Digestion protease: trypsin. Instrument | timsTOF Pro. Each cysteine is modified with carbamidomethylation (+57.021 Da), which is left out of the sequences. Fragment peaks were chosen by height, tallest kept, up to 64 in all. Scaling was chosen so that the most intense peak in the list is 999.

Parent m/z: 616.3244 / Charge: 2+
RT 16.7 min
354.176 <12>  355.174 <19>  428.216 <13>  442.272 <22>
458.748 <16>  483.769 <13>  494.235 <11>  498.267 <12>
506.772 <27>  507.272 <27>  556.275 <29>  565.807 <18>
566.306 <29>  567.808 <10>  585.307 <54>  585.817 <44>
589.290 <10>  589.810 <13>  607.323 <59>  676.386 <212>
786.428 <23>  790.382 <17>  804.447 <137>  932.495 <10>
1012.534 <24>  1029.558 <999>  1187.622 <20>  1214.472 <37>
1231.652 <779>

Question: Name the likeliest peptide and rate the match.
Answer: TTPQQPHGPLR
P(correct): 0.99

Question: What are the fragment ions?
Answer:
1029.558  y9
1231.652  p
676.386  y6
804.447  y7
607.323  p-H2O^2
556.275  b5
507.272  y9-NH3^2+i
506.772  y9-NH3^2
1012.534  y9-NH3
442.272  y4
565.807  y10^2
790.382  b7
428.216  b4
354.176  PQQ internal
932.495  y8

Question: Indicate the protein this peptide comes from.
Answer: tRNA (guanine-N(7)-)-methyltransferase (trmB, B8GX04), residues 2 to 12.

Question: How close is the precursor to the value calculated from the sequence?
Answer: We calculate m/z 616.3307, so the error is -10.3 ppm.

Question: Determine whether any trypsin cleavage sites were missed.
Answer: No.

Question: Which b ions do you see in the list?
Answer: b4, b5 and b7.